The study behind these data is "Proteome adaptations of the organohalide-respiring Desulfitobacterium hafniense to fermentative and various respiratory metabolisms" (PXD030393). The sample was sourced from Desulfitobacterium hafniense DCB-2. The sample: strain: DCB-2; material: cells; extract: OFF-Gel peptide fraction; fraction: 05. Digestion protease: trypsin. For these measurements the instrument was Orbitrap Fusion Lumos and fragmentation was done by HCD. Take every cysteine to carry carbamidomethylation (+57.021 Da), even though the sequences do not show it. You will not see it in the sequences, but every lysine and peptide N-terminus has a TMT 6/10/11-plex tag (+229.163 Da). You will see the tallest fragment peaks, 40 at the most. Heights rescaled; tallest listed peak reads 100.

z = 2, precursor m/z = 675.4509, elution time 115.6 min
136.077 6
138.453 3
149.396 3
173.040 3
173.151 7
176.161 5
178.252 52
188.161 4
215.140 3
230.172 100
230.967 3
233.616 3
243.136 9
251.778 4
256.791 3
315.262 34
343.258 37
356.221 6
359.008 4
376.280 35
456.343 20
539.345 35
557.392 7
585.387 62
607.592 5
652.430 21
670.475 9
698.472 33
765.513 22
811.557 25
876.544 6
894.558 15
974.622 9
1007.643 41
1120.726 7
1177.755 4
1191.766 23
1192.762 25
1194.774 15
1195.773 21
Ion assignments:
376.28	y1 +K
539.35	y2 +Y
652.43	y3 +L
765.51	y4 +I
894.56	y5 +E
1007.64	y6 +L
343.26	b1 +I
456.34	b2 +L
585.39	b3 +E
698.47	b4 +I
811.56	b5 +L
974.62	b6 +Y
876.54	y5-H2O
315.26	a1
557.39	a3
670.48	a4
215.14	int LE-CO
243.14	int LE
356.22	int LEI
136.08	immonium Y
230.17	cleaved tag
Top candidate: ILEILYK
Chance of being right: 99%
Modified residues: only the fixed ones
Molecular formula: C60[13C]8H114N10[15N]2O15
Precursor error: +10.1 ppm
Explained intensity: 74%
Cleavages seen: 6 of 6
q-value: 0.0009
Source protein: Putative pyruvate, phosphate dikinase regulatory protein (Dhaf_4252, B8FUI8)
Position in protein: 262-268
Organism: Desulfitobacterium hafniense
Observed mass: 1348.887 Da
Order not shown by the fragments: none